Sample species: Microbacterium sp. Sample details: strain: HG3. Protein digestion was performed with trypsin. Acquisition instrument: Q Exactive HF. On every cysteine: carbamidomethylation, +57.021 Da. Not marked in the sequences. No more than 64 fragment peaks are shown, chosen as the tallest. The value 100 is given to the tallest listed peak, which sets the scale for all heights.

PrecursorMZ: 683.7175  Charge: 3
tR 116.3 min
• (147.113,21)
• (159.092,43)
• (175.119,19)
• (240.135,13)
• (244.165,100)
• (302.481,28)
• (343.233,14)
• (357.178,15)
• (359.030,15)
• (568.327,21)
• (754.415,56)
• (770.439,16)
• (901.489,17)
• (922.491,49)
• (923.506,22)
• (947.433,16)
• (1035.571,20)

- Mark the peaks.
  147.113 (y_1), 159.092 (immonium W), 244.165 (y_2), 343.233 (y_3), 357.178 (internal AGLD), 568.327 (b_5), 754.415 (b_6), 770.439 (y_8), 901.489 (y_9), 922.491 (b_8), 1035.571 (b_9)

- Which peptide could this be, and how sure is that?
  {"FHAVIWPALLMAAGLDVPK": "confident, 99%"}

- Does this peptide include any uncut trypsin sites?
  No site was missed.

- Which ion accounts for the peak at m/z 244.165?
  m/z 244.165 corresponds to y_2, i.e. the last 2 residues (PK), charge 1+.